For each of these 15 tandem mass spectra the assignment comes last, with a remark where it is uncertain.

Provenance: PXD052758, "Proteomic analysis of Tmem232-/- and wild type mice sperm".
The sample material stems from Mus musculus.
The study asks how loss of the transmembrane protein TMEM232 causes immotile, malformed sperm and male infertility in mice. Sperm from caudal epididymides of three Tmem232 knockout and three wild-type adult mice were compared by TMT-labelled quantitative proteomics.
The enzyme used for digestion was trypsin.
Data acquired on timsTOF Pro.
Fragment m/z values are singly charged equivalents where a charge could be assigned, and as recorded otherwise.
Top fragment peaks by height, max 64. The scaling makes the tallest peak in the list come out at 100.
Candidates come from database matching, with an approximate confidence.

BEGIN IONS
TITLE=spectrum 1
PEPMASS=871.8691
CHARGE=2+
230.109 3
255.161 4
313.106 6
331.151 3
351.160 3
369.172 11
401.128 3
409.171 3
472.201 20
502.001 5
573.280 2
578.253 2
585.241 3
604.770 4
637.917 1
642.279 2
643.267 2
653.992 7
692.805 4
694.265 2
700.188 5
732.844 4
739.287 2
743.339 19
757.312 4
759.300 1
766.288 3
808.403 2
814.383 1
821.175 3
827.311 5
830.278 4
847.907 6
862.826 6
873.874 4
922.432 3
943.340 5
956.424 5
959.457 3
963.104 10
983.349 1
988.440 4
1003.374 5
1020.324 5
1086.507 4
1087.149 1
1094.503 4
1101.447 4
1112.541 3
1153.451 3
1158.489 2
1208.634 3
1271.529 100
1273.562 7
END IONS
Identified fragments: none
Putative IDs: unassigned

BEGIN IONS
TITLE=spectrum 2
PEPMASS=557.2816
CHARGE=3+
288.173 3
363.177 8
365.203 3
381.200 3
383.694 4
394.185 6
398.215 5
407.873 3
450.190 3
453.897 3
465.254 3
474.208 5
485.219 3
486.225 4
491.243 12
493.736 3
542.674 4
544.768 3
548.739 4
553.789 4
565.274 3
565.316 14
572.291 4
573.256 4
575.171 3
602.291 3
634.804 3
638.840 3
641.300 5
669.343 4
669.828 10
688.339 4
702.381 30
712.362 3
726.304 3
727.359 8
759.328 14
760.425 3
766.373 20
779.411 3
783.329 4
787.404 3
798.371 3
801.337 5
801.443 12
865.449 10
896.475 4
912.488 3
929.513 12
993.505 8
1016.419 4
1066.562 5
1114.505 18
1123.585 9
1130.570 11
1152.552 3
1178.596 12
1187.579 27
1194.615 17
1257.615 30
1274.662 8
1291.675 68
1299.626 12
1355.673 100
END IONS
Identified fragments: 572.291 y4; 766.373 y6 +HG; 383.694 y6 2+; 865.449 y7 +V; 993.505 y8 +Q; 1130.570 y9 +H; 1187.579 y10 +G; 1355.673 y12 +PA; 565.316 y5-CH4SO; 702.381 y6-CH4SO; 801.443 y7-CH4SO; 1066.562 y9-CH4SO; 1123.585 y10-CH4SO; 1194.615 y11-CH4SO; 1291.675 y12-CH4SO; 669.828 y12-NH3 2+; 465.254 b6-H2O; 363.177 int PAGH; 394.185 int AGHQ
Putative IDs:
#1 GGSLPAGHQVHGHM[+15.9949]LR (0.90)
Formula: C70H112N26O20S
Mass error: -2.2 ppm
Bond coverage: 7 of 15
Source protein: Basement membrane-specific heparan sulfate proteoglycan core protein (Hspg2, Q05793)
Location: 2186-2201
Taxon: Mus musculus

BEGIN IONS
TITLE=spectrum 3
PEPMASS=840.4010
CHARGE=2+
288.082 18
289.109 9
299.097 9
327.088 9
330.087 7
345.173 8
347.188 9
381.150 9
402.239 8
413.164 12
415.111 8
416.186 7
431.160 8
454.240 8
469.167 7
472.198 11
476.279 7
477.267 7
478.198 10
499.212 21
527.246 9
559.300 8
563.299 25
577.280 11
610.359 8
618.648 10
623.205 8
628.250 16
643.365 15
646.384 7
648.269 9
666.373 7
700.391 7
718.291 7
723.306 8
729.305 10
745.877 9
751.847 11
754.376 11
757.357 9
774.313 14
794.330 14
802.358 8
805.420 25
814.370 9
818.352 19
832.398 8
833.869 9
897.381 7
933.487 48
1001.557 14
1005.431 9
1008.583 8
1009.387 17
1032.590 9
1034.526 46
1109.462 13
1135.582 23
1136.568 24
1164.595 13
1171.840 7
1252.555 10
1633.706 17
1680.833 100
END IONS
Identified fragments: 563.299 y5; 805.420 y7 +EL; 933.487 y8 +Q; 1034.526 y9 +T; 1135.582 y10 +T; 754.376 y14 2+; 288.082 b3 +DGD; 327.088 b4-H2O; 628.250 b7-H2O; 729.305 b8-H2O
Putative IDs:
#1 DGDGSITTQELGTVMR (0.90)
Formula: C67H114N20O28S
Mass error: +2.5 ppm
Bond coverage: 7 of 15
Source protein: Calmodulin-like protein 3 (Calml3, Q9D6P8)
Location: 23-38
Taxon: Mus musculus

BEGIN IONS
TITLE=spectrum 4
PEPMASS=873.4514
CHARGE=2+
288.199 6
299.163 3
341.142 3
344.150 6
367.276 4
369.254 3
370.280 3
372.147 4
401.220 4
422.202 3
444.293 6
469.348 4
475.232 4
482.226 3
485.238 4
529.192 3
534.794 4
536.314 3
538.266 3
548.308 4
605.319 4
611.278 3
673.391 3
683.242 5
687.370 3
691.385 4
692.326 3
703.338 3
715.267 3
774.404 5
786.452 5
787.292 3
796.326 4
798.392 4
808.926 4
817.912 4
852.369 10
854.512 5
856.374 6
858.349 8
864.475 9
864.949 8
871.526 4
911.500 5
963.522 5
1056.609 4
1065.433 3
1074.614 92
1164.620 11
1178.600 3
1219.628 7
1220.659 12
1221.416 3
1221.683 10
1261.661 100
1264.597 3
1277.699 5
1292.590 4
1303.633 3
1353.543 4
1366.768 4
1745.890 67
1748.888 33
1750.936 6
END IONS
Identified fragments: 288.199 y2 +LR; 444.293 y4 +GV; 687.370 y6 +QD; 786.452 y7 +V; 1164.620 y11; 1261.661 y12 +P; 808.926 y16 2+; 372.147 b4; 485.238 b5 +L; 864.949 prec-NH3 2+; 1745.890 prec
Putative IDs:
#1 EGGQLPPGHSVQDGVLR (0.99)
Formula: C74H120N24O25
Mass error: +1.5 ppm
Bond coverage: 8 of 16
Source protein: Basement membrane-specific heparan sulfate proteoglycan core protein (Hspg2, Q05793)
Location: 2757-2773
Taxon: Mus musculus

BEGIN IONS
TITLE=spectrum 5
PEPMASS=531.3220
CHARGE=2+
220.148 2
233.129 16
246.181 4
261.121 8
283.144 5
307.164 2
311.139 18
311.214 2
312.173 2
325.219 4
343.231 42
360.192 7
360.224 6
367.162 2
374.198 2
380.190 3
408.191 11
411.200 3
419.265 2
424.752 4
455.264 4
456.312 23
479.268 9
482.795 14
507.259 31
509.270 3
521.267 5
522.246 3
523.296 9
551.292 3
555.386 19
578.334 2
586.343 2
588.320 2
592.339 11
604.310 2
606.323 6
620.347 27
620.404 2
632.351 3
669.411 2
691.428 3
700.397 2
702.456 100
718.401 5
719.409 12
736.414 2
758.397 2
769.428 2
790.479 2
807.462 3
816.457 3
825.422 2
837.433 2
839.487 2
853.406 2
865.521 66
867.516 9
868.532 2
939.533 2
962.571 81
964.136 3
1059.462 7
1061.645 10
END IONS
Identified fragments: 246.181 y2 +VK; 343.231 y3 +P; 456.312 y4 +L; 555.386 y5 +V; 702.456 y6 +F; 865.521 y7 +Y; 962.571 y8 +P; 360.192 b3 +VPY; 507.259 b4 +F; 606.323 b5 +V; 719.409 b6 +L; 816.457 b7 +P; 220.148 y4-NH3 2+; 424.752 y7-NH3 2+; 588.320 b5-H2O; 578.334 a5; 233.129 int PY-CO; 261.121 int PY; 283.144 int YF-CO; 311.139 int YF; 360.224 int FVL; 408.191 int PYF; 620.347 int PYFVL
Putative IDs:
#1 VPYFVLPVK (0.99)
Formula: C55H84N10O11
Mass error: -2.5 ppm
Bond coverage: 7 of 8
Source protein: Ciliary microtubule inner protein 2C (Cimip2c, Q9DAS2)
Location: 134-142
Taxon: Mus musculus

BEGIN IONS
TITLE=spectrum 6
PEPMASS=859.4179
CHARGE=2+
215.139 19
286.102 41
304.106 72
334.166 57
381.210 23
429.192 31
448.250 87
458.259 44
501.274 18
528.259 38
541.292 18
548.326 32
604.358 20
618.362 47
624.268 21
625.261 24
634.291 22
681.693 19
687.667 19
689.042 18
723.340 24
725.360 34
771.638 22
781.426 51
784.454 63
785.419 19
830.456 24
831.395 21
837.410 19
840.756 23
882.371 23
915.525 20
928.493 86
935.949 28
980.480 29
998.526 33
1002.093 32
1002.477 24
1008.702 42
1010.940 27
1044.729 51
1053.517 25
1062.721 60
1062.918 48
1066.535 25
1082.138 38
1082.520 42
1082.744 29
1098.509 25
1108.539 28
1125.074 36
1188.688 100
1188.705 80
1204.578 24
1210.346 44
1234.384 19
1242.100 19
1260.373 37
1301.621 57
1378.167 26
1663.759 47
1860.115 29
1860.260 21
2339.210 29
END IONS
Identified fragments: 618.362 y6; 781.426 y7 +Y; 928.493 y8 +F; 1301.621 y11 +MNQ; 286.102 b3-H2O
Putative IDs:
#1 SSEIMNQFYAVLMGK (0.90)
Formula: C76H120N18O23S2
Mass error: -0.2 ppm
Bond coverage: 4 of 14
Source protein: Translin-associated factor X-interacting protein 1 (Tsnaxip1, Q99P25)
Location: 496-510
Taxon: Mus musculus

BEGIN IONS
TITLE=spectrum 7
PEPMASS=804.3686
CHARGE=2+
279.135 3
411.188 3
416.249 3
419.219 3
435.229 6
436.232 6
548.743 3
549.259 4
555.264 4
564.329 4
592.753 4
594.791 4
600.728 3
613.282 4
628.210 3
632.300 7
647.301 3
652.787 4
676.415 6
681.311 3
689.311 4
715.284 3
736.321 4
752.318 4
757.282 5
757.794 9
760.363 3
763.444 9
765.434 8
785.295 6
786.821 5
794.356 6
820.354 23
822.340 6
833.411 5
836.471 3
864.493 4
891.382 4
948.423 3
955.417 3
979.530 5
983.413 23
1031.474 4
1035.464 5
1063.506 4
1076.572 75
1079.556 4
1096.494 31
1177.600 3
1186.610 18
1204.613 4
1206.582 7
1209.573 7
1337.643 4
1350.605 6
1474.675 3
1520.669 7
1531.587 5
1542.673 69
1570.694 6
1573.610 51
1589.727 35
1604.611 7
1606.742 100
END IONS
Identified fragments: 833.411 y6; 948.423 y7 +D; 1035.464 y8 +S; 1350.605 y11 +DSL
Putative IDs:
#1 EKDSLSDLEEWEK (0.90)
Formula: C69H106N16O28
Mass error: -8.5 ppm
Bond coverage: 4 of 12
Source protein: EF-hand calcium-binding domain-containing protein 5 (Efcab5, A0JP43)
Location: 1295-1307
Taxon: Mus musculus

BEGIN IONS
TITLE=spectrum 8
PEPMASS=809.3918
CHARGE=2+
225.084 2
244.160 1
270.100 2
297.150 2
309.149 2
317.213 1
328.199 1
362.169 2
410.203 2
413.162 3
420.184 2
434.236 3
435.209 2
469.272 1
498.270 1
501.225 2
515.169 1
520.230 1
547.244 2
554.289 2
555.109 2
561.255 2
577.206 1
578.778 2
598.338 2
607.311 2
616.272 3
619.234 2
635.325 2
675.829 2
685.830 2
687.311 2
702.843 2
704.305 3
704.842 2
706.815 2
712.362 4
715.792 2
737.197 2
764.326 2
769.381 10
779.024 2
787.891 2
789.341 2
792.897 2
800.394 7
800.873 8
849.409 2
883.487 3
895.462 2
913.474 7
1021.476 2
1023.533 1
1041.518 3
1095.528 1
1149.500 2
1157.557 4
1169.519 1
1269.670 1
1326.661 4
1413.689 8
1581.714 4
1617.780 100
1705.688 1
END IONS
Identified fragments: 520.230 y5; 616.272 b5; 687.311 b6 +A; 800.394 b7 +L; 913.474 b8 +L; 1041.518 b9 +Q; 895.462 b8-H2O; 1023.533 b9-H2O; 800.873 prec-NH3 2+
Putative IDs:
#1 LPEEM[+15.9949]ALLQGSNGDK (0.90)
Formula: C67H112N18O26S
Mass error: -1.6 ppm
Bond coverage: 6 of 14
Source protein: Cell surface glycoprotein MUC18 (Mcam, Q8R2Y2)
Location: 619-633
Taxon: Mus musculus

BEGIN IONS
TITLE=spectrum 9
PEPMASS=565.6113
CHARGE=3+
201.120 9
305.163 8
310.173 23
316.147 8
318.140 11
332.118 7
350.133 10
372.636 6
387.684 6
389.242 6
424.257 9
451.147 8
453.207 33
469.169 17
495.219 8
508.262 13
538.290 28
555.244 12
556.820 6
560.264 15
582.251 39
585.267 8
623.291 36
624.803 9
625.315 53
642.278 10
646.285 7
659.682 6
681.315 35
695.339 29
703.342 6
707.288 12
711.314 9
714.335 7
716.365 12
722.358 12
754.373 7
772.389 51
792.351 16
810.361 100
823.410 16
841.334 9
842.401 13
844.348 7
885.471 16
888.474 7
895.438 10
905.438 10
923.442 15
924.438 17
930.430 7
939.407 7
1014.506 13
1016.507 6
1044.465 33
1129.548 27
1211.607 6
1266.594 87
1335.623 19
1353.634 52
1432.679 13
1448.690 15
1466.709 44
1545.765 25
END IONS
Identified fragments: 310.173 y2 +YK; 538.290 y4 +DI; 625.315 y5 +S; 772.389 y6 +F; 885.471 y7 +L; 1014.506 y8 +E; 1129.548 y9 +D; 1266.594 y10 +H; 1353.634 y11 +S; 1466.709 y12 +I; 681.315 b6; 810.361 b7 +E; 923.442 b8 +L; 754.373 y6-H2O; 624.803 y10-H2O 2+; 1335.623 y11-H2O; 1448.690 y12-H2O; 792.351 b7-H2O; 905.438 b8-H2O; 201.120 a2; 316.147 int SDI; 350.133 int FSD; 453.207 int ISHD; 469.169 int SHDE; 495.219 int HDEL; 924.438 b8 isotope
Putative IDs:
#1 DLISHDELFSDIYK (0.99)
Formula: C77H115N17O26
Mass error: -4.6 ppm
Bond coverage: 10 of 13
Source protein: Translationally-controlled tumor protein (Tpt1, P63028)
Location: 6-19
Taxon: Mus musculus

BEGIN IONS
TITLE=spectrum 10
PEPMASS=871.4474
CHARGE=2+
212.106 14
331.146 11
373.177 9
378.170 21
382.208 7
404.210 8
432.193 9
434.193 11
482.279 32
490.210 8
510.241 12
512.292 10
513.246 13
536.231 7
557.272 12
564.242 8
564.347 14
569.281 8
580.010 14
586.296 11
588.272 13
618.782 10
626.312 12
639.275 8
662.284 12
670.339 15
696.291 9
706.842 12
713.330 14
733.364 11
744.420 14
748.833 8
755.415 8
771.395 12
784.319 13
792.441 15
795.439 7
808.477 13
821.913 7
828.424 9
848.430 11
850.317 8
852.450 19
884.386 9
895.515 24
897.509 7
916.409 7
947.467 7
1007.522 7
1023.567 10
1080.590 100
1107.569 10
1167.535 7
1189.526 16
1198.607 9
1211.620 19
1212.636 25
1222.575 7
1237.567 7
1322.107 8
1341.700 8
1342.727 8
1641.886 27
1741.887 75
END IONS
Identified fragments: 482.279 y4; 808.477 y7 +NLV; 895.515 y8 +S; 1023.567 y9 +Q; 512.292 y9 2+; 1080.590 y10 +G; 1211.620 y11 +M; 670.339 y12 2+ +Q; 771.395 y14 2+ +AM; 821.913 y15 2+ +T; 513.246 b5-H2O; 916.409 b9-H2O; 1741.887 prec; 432.193 int TAMQ
Putative IDs:
#1 VTAMQMGQSNLVLGHR (0.99)
Formula: C72H124N24O22S2
Mass error: +2.2 ppm
Bond coverage: 9 of 15
Source protein: Nuclear pore membrane glycoprotein 210 (Nup210, Q9QY81)
Location: 310-325
Taxon: Mus musculus

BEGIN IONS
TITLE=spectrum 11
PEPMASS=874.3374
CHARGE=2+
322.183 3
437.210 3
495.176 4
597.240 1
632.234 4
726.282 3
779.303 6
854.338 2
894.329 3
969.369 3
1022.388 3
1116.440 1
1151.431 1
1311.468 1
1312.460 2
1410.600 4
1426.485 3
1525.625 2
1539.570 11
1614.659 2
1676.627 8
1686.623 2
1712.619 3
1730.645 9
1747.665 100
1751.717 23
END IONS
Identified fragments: 495.176 y3 +C[+57.0215]C[+57.0215]R; 632.234 y4 +H; 779.303 y5 +F; 894.329 y6 +D; 1022.388 y7 +Q; 1151.431 y8 +E; 1311.468 y9 +C[+57.0215]; 1426.485 y10 +D; 1539.570 y11 +L; 1676.627 y12 +H; 322.183 b3 +AHL; 437.210 b4 +D; 597.240 b5 +C[+57.0215]; 726.282 b6 +E; 854.338 b7 +Q; 969.369 b8 +D; 1116.440 b9 +F; 1747.665 prec
Putative IDs:
#1 AHLDC[+57.0215]EQDFHC[+57.0215]C[+57.0215]R (0.99)
Formula: C69H102N24O24S3
Mass error: -3.3 ppm
Bond coverage: 10 of 12
Source protein: WAP four-disulfide core domain 16 (Wfdc16, A2A5H4)
Location: 68-80
Taxon: Mus musculus

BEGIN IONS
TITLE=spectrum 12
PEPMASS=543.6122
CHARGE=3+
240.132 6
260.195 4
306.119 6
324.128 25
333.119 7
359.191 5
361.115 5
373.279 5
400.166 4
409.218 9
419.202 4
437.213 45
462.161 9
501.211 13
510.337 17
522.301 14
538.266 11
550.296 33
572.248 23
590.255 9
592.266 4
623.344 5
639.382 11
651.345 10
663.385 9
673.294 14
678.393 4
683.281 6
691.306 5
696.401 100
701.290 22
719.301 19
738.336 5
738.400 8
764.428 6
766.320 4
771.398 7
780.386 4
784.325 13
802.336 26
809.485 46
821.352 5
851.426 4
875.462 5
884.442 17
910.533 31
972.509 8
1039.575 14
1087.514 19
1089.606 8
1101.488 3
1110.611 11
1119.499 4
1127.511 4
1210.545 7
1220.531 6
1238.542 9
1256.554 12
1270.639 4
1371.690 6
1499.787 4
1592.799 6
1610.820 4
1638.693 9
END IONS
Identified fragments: 260.195 y2 +IK; 373.279 y3 +I; 510.337 y4 +H; 639.382 y5 +E; 696.401 y6 +G; 809.485 y7 +L; 910.533 y8 +T; 1039.575 y9 +E; 1110.611 y10 +A; 1270.639 y11 +C[+57.0215]; 1371.690 y12 +T; 1499.787 y13 +K; 359.191 b3 +EKT; 590.255 b5 +C[+57.0215]A; 719.301 b6 +E; 1119.499 b10; 1256.554 b11 +H; 678.393 y6-H2O; 240.132 b2-H2O; 501.211 b4-H2O; 572.248 b5-H2O; 701.290 b6-H2O; 802.336 b7-H2O; 1101.488 b10-H2O; 1238.542 b11-H2O; 691.306 a6; 306.119 int GEH-H2O; 324.128 int GEH; 333.119 int TC[+57.0215]A; 361.115 int C[+57.0215]AE; 437.213 int LGEH; 462.161 int TC[+57.0215]AE
Putative IDs:
#1 EKTC[+57.0215]AETLGEHIIK (0.99)
Formula: C69H117N19O24S
Mass error: -5.6 ppm
Bond coverage: 12 of 13
Source protein: A-kinase anchor protein 3 (Akap3, O88987)
Location: 446-459
Taxon: Mus musculus

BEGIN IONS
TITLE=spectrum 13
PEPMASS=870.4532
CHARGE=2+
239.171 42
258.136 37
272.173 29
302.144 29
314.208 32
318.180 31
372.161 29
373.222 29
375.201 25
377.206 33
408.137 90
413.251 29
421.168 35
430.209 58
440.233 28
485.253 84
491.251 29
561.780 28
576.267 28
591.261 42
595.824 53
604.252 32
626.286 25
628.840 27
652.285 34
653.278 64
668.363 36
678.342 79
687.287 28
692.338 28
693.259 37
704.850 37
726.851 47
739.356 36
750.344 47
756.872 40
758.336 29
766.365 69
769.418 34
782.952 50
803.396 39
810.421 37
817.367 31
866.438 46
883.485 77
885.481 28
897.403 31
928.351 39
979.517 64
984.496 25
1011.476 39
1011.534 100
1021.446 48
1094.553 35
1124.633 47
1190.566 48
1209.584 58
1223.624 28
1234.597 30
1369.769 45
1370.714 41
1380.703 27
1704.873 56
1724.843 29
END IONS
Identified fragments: 883.485 y7; 1011.534 y8 +Q; 1124.633 y9 +L; 372.161 b3 +GQW; 485.253 b4 +L; 866.438 y7-NH3; 769.418 y12-NH3 2+; 739.356 b12-NH3 2+
Putative IDs:
#1 GQWLMLQNC[+57.0215]HLLVK (0.90)
Formula: C78H126N22O19S2
Mass error: -5.3 ppm
Bond coverage: 5 of 13
Source protein: Dynein, axonemal, heavy chain 10 (Dnah10, D3YYQ8)
Location: 4050-4063
Taxon: Mus musculus

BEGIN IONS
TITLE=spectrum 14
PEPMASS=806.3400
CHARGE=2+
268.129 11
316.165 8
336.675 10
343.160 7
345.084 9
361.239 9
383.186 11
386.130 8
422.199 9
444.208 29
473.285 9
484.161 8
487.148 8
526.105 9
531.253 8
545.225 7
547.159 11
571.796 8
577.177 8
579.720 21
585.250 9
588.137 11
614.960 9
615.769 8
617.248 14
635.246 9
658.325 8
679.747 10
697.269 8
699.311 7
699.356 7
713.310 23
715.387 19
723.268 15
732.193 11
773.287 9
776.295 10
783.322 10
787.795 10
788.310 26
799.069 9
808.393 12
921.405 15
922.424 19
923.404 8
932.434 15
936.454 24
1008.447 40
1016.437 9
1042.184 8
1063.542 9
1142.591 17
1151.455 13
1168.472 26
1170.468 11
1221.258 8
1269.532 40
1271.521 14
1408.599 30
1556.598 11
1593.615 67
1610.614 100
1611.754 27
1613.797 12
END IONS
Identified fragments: 921.405 y8; 1008.447 y9 +S; 1168.472 y10 +C[+57.0215]; 1269.532 y11 +T; 713.310 y13 2+ +GV; 343.160 b4; 444.208 b5 +T; 531.253 y4-NH3; 1151.455 y10-NH3; 1408.599 y13-NH3
Putative IDs:
#1 DAGVTC[+57.0215]SDGSNLEMR (0.90)
Formula: C61H102N20O27S2
Mass error: -0.6 ppm
Bond coverage: 5 of 14
Source protein: Scavenger receptor cysteine-rich type 1 protein M130 (Cd163, Q2VLH6)
Location: 144-158
Taxon: Mus musculus

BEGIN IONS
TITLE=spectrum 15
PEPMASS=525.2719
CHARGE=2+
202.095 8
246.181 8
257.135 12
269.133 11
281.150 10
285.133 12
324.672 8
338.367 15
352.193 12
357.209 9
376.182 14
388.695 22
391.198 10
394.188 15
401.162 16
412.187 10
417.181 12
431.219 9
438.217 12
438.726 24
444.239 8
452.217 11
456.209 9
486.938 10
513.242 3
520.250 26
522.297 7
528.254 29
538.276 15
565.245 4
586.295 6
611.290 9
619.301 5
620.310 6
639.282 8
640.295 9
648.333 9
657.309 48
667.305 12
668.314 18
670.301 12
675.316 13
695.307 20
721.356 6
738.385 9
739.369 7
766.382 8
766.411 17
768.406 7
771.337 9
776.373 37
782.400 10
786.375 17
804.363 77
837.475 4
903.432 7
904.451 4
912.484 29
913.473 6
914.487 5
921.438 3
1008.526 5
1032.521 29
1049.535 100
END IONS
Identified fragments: 246.181 y2 +VK; 912.484 y7; 285.133 b2 +HF; 528.254 b4 +DK; 675.316 b5 +F; 804.363 b6 +E; 903.432 b7 +V; 452.217 b7 2+; 357.209 y3-H2O; 657.309 b5-H2O; 257.135 a2; 776.373 a6; 1049.535 prec; 376.182 int FEV; 391.198 int FDK
Putative IDs:
#1 HFDKFEVK (0.99)
Formula: C50H72N12O13
Mass error: -4.7 ppm
Bond coverage: 6 of 7
Source protein: Calaxin (Clxn, Q9D3N2)
Location: 19-26
Taxon: Mus musculus